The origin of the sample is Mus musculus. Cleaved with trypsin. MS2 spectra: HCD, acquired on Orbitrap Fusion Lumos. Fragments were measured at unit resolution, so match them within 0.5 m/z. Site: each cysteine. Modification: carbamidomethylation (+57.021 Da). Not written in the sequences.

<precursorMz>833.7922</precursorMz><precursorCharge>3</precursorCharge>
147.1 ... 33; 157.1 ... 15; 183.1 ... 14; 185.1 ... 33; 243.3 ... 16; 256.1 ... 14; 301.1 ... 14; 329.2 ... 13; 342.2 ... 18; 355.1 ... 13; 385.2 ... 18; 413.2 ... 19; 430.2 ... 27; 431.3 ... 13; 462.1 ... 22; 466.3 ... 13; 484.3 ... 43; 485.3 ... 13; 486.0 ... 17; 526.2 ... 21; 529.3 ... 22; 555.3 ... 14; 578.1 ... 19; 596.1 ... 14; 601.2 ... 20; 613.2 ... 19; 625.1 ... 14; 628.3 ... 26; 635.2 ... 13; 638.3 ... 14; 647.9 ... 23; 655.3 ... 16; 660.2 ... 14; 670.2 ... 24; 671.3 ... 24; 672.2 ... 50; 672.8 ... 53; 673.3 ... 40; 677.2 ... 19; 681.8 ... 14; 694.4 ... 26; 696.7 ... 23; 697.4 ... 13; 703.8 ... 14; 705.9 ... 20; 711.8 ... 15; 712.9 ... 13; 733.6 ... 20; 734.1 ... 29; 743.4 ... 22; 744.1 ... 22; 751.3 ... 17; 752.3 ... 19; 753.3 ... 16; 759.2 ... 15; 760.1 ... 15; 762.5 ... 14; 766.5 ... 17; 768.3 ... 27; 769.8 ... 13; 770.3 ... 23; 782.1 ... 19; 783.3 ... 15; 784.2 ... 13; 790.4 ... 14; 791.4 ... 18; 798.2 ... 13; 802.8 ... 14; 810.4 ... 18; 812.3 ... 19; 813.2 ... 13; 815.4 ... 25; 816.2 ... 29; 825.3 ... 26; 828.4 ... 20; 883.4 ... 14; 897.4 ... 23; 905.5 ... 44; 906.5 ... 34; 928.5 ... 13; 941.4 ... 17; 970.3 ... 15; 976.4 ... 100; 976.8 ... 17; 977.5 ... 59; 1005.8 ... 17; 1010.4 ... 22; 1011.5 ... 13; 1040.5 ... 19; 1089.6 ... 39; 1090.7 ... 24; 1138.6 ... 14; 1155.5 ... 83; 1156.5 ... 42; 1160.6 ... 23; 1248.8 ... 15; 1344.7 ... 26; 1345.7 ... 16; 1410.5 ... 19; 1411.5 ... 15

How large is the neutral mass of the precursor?
Computed: 2498.355 Da. Method: (m/z − 1.00728) × 3.

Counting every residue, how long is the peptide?
23 amino acid residues.

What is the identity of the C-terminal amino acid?
That is lysine (K).

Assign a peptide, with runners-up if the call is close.
KLLEPICDADPSALANYVVALVK
Reliability: very strong, 99%

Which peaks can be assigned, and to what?
147.1 y1; 430.2 y4; 529.3 y5; 628.3 y6; 791.4 y7; 905.5 y8; 976.4 y9; 1089.6 y10; 1160.6 y11; 1344.7 y13; 672.8 y13++; 484.3 b4; 694.4 b6; 1040.5 b9; 1155.5 b10; 670.2 b12++; 1410.5 b13; 705.9 b13++; 762.5 b14++; 342.2 y3-NH3; 413.2 y4-NH3; 466.3 b4-H2O; 1090.7 y10 isotope; 1156.5 b10 isotope; 1345.7 y13 isotope; 1411.5 b13 isotope